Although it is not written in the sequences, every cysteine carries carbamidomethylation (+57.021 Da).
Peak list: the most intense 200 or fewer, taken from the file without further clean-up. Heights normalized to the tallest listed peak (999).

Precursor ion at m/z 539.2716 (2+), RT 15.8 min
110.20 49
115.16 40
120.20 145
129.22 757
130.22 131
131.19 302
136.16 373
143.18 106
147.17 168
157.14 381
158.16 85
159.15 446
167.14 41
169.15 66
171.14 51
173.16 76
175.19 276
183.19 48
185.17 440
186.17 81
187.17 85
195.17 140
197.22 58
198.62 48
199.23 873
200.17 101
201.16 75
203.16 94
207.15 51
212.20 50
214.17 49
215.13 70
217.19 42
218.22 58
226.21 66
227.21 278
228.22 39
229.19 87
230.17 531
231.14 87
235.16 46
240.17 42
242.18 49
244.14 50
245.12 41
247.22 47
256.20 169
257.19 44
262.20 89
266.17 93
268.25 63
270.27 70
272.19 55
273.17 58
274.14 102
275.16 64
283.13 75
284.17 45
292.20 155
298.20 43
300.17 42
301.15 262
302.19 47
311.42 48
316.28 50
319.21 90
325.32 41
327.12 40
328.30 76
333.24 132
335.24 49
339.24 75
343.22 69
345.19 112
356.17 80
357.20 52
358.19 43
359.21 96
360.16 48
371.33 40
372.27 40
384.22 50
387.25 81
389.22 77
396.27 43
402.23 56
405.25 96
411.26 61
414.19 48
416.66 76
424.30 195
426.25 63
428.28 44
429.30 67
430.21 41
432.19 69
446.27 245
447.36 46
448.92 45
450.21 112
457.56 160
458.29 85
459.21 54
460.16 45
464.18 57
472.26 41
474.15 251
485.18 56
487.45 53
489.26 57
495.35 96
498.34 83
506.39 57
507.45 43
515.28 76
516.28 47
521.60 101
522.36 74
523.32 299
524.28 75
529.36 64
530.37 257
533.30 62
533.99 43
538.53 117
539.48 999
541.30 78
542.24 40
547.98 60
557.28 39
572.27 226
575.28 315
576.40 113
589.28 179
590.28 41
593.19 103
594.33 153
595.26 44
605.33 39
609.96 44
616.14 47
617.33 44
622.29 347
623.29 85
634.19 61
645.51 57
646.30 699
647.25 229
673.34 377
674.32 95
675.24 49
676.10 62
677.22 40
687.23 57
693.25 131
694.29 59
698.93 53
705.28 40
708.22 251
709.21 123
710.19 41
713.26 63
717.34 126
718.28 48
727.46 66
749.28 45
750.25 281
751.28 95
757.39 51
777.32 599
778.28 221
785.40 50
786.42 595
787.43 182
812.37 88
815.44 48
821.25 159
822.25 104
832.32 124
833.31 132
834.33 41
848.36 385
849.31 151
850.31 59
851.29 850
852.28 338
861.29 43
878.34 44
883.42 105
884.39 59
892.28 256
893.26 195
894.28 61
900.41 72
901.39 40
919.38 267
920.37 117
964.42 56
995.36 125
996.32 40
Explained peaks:
m/z 175.19: y1
m/z 262.20: y2
m/z 333.24: y3
m/z 446.27: y4
m/z 575.28: y5
m/z 646.30: y6
m/z 777.32: y7
m/z 848.36: y8
m/z 919.38: y9
m/z 159.15: b2
m/z 230.17: b3
m/z 301.15: b4
m/z 432.19: b5
m/z 157.14: y1-H2O
m/z 244.14: y2-H2O
m/z 557.28: y5-H2O
m/z 283.13: b4-H2O
m/z 414.19: b5-H2O
m/z 485.18: b6-H2O
m/z 131.19: a2
m/z 273.17: a4
m/z 530.37: parent-H2O²⁺
m/z 447.36: y4 iso1
m/z 576.40: y5 iso1
m/z 647.25: y6 iso1
m/z 778.28: y7 iso1
m/z 849.31: y8 iso1
m/z 920.37: y9 iso1
Peptide call: SAAAMAEIASR (0.99)
Modified residues: none
Calculated monoisotopic mass: 1076.5284 Da
Mass error: +0.2 ppm
Precursor neutral mass: 1076.529 Da
Order not fixed by the main ion series: S1-A2

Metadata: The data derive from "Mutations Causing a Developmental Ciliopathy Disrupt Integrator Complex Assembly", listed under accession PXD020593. Species in the dataset: Drosophila melanogaster and Homo sapiens. Conditions of this sample: strain: S2. Enzyme used for proteolysis: trypsin. Spectrometer: Orbitrap Fusion. Fragment m/z values are accurate only to about 0.5.